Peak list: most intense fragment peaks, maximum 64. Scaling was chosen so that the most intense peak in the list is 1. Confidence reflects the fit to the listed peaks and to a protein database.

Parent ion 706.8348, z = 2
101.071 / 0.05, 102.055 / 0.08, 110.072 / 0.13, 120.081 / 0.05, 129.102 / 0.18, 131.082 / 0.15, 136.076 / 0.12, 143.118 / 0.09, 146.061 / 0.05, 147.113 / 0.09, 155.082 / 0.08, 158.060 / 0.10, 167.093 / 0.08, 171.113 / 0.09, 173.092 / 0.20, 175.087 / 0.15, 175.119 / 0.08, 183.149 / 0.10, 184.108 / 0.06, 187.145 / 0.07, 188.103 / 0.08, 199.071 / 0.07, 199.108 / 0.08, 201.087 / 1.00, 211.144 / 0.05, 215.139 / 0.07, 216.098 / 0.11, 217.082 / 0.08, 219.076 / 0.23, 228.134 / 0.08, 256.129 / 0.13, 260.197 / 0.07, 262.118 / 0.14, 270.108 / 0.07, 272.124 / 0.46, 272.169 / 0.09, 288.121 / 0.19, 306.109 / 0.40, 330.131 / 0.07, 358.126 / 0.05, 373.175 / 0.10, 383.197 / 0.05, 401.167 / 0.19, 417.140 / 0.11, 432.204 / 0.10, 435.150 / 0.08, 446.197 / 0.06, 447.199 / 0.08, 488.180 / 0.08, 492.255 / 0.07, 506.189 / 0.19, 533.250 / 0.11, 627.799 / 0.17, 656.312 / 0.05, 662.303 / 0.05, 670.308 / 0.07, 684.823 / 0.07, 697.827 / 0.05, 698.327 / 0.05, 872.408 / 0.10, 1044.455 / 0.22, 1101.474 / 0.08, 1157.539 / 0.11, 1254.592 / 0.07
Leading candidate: [Carbamidomethyl]-TPLGDTTHTC[Carbamidomethyl]PR (moderate)
Observed mass: 1411.655 Da
Peaks accounted for:
y9 1044.455
y11++ 627.799
a1 131.082
b2 256.129
immonium H 110.072
y4 533.250
y10 1157.539
y3 432.204
y7 872.408
y2 272.169
a2 228.134
y1 175.119
y11 1254.592
y5 670.308
precursor-NH3++ 698.327
precursor-H2O++ 697.827

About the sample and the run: Biological source: Homo sapiens. Sample details: material: skin stratum corneum (tape strip); clinical group: actinic keratosis lesion. The digesting enzyme was trypsin. Instrument: Q Exactive, HCD.